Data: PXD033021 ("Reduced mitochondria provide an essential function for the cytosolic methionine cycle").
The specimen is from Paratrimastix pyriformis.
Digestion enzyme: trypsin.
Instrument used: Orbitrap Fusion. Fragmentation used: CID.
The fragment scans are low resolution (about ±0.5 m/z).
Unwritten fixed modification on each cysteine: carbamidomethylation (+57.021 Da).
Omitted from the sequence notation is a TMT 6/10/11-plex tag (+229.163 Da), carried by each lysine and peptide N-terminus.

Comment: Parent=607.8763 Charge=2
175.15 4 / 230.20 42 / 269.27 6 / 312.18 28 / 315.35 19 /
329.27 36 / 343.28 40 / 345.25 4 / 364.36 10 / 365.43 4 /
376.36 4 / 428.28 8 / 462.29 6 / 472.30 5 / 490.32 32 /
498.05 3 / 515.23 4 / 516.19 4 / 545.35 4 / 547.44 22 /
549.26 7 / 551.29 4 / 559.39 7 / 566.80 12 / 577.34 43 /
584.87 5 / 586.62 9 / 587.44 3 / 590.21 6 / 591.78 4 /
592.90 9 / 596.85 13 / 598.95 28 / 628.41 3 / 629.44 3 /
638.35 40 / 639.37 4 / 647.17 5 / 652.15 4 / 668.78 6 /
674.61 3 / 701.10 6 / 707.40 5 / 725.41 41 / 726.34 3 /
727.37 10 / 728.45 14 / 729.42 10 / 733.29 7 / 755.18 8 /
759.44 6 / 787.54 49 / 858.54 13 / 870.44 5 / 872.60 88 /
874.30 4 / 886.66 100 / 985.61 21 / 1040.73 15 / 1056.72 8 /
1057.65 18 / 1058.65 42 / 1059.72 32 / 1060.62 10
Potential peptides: {"LFSPIVPGR": "confident"}
Matched intensity: 61%
Order not fixed by the main ion series: P7-G8
Explained peaks:
886.66: b6
872.60: y8
787.54: b5
577.34: b3
725.41: y7
343.28: b1
638.35: y6
329.27: y3
490.32: b2
312.18: y3-NH3
598.95: prec-H2O^2
315.35: a1
1040.73: b8
858.54: a6
428.28: y4
559.39: b3-H2O
549.26: a3
462.29: a2
472.30: b2-H2O
707.40: y7-H2O
175.15: y1
639.37: y6 iso1
726.34: y7 iso1
674.61: b4